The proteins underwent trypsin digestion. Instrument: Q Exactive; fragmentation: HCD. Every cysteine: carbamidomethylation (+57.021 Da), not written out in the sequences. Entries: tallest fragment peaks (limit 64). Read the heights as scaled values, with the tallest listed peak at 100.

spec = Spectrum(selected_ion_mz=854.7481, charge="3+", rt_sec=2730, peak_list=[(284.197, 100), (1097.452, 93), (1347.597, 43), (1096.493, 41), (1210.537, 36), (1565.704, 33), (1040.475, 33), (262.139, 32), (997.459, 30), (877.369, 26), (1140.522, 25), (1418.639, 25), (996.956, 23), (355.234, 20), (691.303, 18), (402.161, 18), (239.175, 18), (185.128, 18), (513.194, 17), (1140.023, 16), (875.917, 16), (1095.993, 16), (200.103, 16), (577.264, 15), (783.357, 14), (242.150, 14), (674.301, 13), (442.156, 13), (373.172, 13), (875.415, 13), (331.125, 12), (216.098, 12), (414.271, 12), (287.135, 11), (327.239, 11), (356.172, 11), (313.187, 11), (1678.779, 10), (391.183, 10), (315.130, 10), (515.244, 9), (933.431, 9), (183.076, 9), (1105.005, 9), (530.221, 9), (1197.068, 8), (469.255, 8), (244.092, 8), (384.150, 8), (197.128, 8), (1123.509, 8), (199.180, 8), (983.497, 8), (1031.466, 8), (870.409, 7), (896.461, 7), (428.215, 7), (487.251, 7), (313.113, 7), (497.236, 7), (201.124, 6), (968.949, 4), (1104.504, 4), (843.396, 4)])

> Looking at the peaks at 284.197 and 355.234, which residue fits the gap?
The gap amounts to 71.037; the matching residue is alanine (A) at residue mass 71.037.

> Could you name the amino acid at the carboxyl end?
Lysine, i.e. K.

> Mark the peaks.
y_2+ +DK 262.139; y_3+ +E 391.183; y_4+ +W 577.264; y_5+ +N 691.303; y_7+ +GE 877.369; y_9+ +GY 1097.452; y_10+ +I 1210.537; y_11+ +H 1347.597; y_11++ 674.301; y_12+ +A 1418.639; y_13+ +F 1565.704; y_13++ 783.357; y_14+ +I 1678.779; y_15++ +A 875.415; y_18++ +GAD 996.956; y_19++ +S 1040.475; y_20++ +Q 1104.504; y_21++ +A 1140.023; b_3+ +GLL 284.197; b_4+ +A 355.234; y_3-H2O+ 373.172; y_6-NH3++ 402.161; y_19-H2O++ 1031.466; y_20-NH3++ 1095.993; a_4+ 327.239; int. LA 185.128; int. AQ 200.103; int. QS 216.098; int. EN 244.092; int. AQS 287.135; int. LAQ 313.187; int. GADA 315.130; int. SGAD 331.125; int. FAH 356.172; int. IFAH 469.255; y_15++ isotope 875.917; y_18++ isotope 997.459; y_20-NH3++ isotope 1096.493; y_20++ isotope 1105.005; y_21++ isotope 1140.522

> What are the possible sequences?
1. GLLAQSGADAIFAHIGYGENWEDK, 99%

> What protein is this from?
Carbohydrate binding family 25 (Cthe_3163, A3DK79, Acetivibrio thermocellus), residues 32 to 55.

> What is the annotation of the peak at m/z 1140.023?
At m/z 1140.023 the ion is y_21++, which denotes the last 21 residues (AQSGADAIFAHIGYGENWEDK), charge 2+.

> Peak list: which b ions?
b3 and b4.